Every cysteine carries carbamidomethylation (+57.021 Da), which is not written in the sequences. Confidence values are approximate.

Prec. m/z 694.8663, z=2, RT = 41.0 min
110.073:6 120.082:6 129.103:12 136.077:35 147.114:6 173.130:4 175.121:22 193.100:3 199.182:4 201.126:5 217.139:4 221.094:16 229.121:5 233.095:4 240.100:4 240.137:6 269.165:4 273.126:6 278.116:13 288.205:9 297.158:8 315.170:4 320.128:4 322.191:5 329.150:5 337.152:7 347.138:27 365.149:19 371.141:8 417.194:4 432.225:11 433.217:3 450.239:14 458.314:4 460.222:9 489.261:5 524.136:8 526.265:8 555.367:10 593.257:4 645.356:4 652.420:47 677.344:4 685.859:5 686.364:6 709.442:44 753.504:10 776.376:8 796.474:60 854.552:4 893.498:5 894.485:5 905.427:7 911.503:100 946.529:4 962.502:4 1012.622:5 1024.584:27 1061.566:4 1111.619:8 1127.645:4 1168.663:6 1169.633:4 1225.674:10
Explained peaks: 136.077 Imm-Y, 173.130 internal-SI-CO, 175.121 y1, 193.100 a2, 201.126 internal-SI, 221.094 b2, 229.121 internal-ID, 278.116 b3, 288.205 y2, 315.170 internal-GGSI, 337.152 a4, 347.138 b4-H2O, 365.149 b4, 458.314 y4, 460.222 b5-H2O, 555.367 y5, 593.257 b6, 652.420 y6, 685.859 p-H2O²⁺, 686.364 p-H2O²⁺ 13C, 709.442 y7, 796.474 y8, 893.498 y9-H2O, 911.503 y9, 1024.584 y10, 1111.619 y11, 1225.674 y13
Shortlist: {"YGGSIDSGPPGLLR": 0.99}
PTMs: none | Chemical formula: C61H97N17O20 | Precursor mass error: +6.1 ppm | Backbone bonds with an ion: 12 of 13 | Protein match: Disintegrin and metalloproteinase domain-containing protein 30 (ADAM30, Q9UKF2) | Species: Homo sapiens | Neutral mass: 1387.718 Da | Order not fixed by the main ion series: G11-L12

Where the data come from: Sampled organism(s): Homo sapiens. How were the ions fragmented? By HCD.